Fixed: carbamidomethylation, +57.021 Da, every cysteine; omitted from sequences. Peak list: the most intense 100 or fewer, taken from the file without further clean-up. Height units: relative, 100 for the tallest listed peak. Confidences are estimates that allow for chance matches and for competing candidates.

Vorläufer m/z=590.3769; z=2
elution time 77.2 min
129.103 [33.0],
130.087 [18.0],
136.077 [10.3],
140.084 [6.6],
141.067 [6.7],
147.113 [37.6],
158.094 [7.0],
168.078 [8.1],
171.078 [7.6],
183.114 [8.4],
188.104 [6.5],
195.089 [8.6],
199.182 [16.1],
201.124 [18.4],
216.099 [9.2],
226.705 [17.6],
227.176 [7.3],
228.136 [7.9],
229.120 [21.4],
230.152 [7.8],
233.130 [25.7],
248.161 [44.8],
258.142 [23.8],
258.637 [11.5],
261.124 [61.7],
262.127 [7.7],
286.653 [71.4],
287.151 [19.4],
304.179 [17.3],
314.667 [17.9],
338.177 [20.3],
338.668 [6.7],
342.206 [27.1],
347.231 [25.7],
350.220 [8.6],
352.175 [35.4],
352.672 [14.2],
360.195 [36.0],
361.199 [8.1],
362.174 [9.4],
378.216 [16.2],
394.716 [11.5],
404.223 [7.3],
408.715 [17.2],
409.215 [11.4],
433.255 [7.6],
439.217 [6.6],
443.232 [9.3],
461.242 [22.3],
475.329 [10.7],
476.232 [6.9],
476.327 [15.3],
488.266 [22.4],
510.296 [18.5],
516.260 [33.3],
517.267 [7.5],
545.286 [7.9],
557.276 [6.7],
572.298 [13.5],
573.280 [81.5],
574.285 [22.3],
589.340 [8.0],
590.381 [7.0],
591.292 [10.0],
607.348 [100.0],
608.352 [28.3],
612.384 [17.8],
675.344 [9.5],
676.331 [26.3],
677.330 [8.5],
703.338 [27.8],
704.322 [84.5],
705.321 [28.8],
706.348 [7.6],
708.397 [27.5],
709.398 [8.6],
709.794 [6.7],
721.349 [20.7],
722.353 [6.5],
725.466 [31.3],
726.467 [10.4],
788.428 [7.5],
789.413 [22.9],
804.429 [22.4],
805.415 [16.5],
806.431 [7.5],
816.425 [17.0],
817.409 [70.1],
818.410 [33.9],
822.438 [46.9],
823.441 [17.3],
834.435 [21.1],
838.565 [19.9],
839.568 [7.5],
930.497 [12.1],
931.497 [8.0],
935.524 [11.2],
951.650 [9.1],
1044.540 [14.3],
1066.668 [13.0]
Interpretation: LDIIIHSLKK
Confidence: very likely, 90%
Next best: none
Modifications: none | Chemical formula: C55H98N14O14 | Theoretical neutral mass: 1178.7387 Da | Backbone bonds with an ion: 7 of 9 | Protein match: X-ray repair cross-complementing protein 5 (XRCC5, P13010) | Taxon: Homo sapiens | Peptide ends: one end was not made by the enzyme | Stretches of unproven order: S7-K9
Fragment matches: 147.113 y1, 129.103 y1-H2O, 725.466 y6, 342.206 b3, 229.120 b2, 838.565 y7, 201.124 a2, 130.087 y1-NH3, 612.384 y5, 476.327 y8++, 1066.668 y9, 475.329 y4, 726.467 y6 isotope, 951.650 y8, 839.568 y7 isotope, 590.381 prec++

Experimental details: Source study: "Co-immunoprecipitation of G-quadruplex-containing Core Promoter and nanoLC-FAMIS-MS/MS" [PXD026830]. Organism of origin: Homo sapiens. Biotinylated G4-containing core promoter DNA on streptavidin beads incubated with HEK293T nuclear extract ± TMPyP4; on-bead two-step trypsin digestion in urea, C18 StageTip desalting; EASY-nLC Hypersil GOLD C18, 3 h gradient, Orbitrap Exploris 480 with FAIMS Pro. Sample details: strain: HEK293T; material: nuclear extract; extract: pull-down with biotinylated G4-containing core promoter DNA; treatment: vehicle (DMSO). Digest: trypsin. Fragmentation was carried out by HCD, with Orbitrap Exploris 480 as the instrument.